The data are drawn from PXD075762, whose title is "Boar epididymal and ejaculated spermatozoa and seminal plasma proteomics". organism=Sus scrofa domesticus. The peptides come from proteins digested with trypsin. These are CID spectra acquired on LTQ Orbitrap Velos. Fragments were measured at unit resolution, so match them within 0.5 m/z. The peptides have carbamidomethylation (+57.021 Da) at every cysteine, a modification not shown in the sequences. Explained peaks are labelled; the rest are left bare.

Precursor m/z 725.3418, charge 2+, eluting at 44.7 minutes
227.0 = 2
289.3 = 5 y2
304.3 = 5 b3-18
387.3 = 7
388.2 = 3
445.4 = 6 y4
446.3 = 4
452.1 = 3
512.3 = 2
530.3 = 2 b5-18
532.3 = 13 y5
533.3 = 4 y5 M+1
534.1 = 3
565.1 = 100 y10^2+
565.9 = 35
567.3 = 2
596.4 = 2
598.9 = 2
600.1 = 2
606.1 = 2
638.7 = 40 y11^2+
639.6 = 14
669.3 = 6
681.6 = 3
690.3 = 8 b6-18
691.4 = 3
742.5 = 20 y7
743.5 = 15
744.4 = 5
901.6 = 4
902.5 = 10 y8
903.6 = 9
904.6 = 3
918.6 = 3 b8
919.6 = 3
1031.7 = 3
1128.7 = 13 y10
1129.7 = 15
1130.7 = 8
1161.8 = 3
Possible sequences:
- SSFPECPISGVNR, secure
Modifications: only the fixed ones
Molecular formula: C61H96N18O21S
Theoretical neutral mass: 1448.6718 Da
Mass error: -1.9 ppm
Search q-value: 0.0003
Source protein: Acyl-protein thioesterase 1 (LYPLA1, A0A0B8RTH9)
Location: 150-162
Order not shown by the fragments: P4-E5, P7-I8, G10-V11, N12-R13